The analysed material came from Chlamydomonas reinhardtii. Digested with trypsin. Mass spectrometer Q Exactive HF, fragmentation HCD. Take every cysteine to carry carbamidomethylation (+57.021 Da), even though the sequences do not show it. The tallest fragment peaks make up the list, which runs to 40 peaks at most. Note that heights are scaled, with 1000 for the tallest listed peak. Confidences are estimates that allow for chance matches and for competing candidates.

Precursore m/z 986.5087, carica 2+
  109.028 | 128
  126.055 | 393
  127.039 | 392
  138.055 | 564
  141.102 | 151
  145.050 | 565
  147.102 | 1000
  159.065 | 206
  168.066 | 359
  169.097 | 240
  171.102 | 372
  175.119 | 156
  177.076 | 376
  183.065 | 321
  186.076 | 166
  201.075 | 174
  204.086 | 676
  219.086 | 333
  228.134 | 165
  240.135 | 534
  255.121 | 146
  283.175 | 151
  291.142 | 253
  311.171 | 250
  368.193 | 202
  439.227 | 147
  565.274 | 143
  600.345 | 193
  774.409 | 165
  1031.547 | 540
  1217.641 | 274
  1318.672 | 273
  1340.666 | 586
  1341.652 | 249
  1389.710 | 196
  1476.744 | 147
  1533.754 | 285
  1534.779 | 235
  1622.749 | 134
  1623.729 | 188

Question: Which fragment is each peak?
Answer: y1 +R 175.12; y6 600.35; y8 +SS 774.41; y11 +GSL 1031.55; y13 +SV 1217.64; y14 +T 1318.67; y15 +A 1389.71; y16 +S 1476.74; b2 +AP 169.10; b3 +A 240.14; b4 +A 311.17; b5 +Q 439.23; b7-H2O 565.27; a2 141.10; a4 283.18; int PAAQ 368.19

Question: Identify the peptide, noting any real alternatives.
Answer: APAAQGSATSVGSLSSPVSAAR
Probability: 0.99
Alternative assignments: none

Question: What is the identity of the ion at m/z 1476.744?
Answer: The ion at m/z 1476.744 is y16, corresponding to the last 16 residues (SATSVGSLSSPVSAAR), charge 1+.

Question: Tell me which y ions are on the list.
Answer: y1, y6, y8, y11, y13, y14, y15 and y16.

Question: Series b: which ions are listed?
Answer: b2, b3, b4 and b5.